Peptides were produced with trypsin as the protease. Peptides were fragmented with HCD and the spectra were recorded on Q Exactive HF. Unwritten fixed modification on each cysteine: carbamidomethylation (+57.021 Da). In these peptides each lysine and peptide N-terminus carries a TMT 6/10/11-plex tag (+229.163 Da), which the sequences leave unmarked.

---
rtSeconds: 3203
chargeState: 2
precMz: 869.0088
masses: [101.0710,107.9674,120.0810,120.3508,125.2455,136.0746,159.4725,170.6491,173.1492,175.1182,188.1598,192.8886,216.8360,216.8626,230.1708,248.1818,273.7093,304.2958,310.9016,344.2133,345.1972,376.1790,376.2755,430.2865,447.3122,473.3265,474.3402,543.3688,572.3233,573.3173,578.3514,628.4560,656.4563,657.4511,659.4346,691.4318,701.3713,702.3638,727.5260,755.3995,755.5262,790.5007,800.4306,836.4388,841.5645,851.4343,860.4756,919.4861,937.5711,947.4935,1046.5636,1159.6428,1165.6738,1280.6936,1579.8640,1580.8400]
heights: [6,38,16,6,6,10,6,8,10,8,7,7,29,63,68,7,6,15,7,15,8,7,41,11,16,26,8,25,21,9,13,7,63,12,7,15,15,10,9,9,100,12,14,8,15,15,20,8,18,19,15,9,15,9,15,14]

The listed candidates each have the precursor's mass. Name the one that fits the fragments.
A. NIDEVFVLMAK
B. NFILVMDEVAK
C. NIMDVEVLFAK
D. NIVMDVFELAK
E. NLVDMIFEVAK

A (NIDEVFVLMAK). Matches among the b and y ions: 15 for A, 3 for B, 4 for C, 4 for D and 4 for E.

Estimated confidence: very high, 99%
Fragment ions: 376.2755 y1 +K | 447.3122 y2 +A | 578.3514 y3 +M | 691.4318 y4 +L | 790.5007 y5 +V | 937.5711 y6 +F | 1165.6738 y8 +EV | 1280.6936 y9 +D | 344.2133 b1 +N | 572.3233 b3 +ID | 701.3713 b4 +E | 800.4306 b5 +V | 947.4935 b6 +F | 1046.5636 b7 +V | 1159.6428 b8 +L | 430.2865 y2-NH3 | 860.4756 precursor-NH3 2+ | 120.0810 immonium F | 230.1708 cleaved tag